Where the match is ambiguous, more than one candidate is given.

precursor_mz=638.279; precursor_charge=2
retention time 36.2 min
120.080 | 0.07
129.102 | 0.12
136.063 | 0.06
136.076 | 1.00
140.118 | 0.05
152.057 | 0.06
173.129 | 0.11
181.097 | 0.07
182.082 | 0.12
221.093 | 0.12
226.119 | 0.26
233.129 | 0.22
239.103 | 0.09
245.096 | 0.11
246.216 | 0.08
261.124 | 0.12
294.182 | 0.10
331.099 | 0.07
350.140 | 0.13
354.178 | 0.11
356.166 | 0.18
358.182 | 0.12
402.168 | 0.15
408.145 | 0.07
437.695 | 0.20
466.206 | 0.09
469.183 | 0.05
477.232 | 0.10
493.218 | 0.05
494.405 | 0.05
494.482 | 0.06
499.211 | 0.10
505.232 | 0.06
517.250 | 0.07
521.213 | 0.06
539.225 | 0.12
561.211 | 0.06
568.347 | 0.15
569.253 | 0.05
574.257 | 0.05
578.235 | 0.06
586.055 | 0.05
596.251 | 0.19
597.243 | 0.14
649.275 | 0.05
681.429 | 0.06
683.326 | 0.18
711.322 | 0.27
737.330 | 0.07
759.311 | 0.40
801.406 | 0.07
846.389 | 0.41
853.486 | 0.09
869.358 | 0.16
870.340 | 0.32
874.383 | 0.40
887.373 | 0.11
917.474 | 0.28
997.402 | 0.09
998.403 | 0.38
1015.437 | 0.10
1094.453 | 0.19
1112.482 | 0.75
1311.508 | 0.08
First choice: YPQQYGHYGY
Estimated confidence: 0.99
Mods: none; Theoretical neutral mass: 1274.5356 Da; Share of listed intensity explained: 64%; Bonds covered: 9 of 9; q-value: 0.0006
Annotation:
136.076: imm Y
182.082: y1
221.093: y2-H2O
226.119: int(PQ)
233.129: a2
239.103: y2
261.124: b2
354.178: int(PQQ)
402.168: y3
437.695: b7++
517.250: b4
521.213: y4-H2O
539.225: y4
596.251: y5
711.322: int(PQQYGH)
737.330: b6
759.311: y6
846.389: a7
870.340: y7-NH3
874.383: b7
887.373: y7
998.403: y8-NH3
1015.437: y8
1094.453: b9
1112.482: y9

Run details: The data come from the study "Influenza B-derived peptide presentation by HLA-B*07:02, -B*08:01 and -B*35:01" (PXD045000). The sample was obtained from Homo sapiens. The sample: strain: C1R.B*35:01; material: B-lymphoblastoid cells; genotype: transfected with HLA-B*35:01; treatment: uninfected; extract: HLA class I peptides immunopurified with W6/32 antibody; fraction: pool 3. Enzyme: none (no digestion step). Acquired on Q Exactive.